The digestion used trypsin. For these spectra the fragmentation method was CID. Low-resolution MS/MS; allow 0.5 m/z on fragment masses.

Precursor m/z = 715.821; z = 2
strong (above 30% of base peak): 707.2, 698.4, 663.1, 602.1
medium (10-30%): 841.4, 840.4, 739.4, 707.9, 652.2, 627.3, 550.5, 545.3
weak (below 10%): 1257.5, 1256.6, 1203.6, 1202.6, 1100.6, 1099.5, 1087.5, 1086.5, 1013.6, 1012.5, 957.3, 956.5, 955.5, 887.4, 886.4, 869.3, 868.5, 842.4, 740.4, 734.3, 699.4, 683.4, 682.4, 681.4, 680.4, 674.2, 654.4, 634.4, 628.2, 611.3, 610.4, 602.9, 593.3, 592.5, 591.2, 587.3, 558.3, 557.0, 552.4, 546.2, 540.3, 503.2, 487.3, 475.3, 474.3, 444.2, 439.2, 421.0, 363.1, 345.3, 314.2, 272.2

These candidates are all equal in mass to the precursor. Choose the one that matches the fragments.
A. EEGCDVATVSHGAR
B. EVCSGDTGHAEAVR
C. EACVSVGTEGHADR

B
How many b and y ions does each candidate match? 4 for A, 18 for B and 2 for C.

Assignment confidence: 99%
Ions assigned: y3 345.3, y4 474.3, y5 545.3, y6 682.4, y7 739.4, y8 840.4, y9 955.5, y10 1012.5, y11 1099.5, y11^2+ 550.5, y12 1202.6, y12^2+ 602.1, b6 591.2, b9 886.4, b10 957.3, b11 1086.5, b13 1256.6, b3-18 314.2, b7-18 674.2, b9-18 868.5, p-18^2+ 707.2, y4 M+1 475.3, y8 M+1 841.4, b9 M+1 887.4, y9 M+1 956.5